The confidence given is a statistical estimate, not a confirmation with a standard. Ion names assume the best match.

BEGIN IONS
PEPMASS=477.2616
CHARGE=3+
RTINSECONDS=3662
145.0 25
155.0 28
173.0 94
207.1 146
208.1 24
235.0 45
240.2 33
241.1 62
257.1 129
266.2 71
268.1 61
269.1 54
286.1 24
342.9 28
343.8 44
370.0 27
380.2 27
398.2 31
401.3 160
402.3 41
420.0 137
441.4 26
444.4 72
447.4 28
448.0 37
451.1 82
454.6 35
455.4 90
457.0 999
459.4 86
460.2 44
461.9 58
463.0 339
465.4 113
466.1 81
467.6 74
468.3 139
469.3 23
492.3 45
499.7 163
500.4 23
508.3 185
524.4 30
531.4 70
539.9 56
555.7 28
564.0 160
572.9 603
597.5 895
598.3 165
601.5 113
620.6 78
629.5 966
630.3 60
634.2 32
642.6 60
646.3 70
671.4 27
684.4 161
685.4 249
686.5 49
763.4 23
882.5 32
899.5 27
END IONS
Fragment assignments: y4 (531.4); y5 (646.3); y6^2 (380.2); y7^2 (444.4); y8^2 (508.3); y9^2 (572.9); y10^2 (629.5); y10^3 (420.0); b1 (173.0); b5 (671.4); b7 (899.5); b10^2 (642.6); b2-H2O (268.1); y9-H2O^2 or b9^2 (564.0)
Leading candidate: [Carbamyl]-ELEQKLDEVRK, more likely than not
Observed mass: 1428.763 Da

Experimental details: The sample was taken from Bacillus subtilis subsp. subtilis str. 168. Sample details: strain: 168 trp+; material: cells; extract: Lys-C digest; method: LTQ Orbitrap Elite, CID. Fragment ions were generated by CID. Low-resolution MS/MS; allow 0.5 m/z on fragment masses.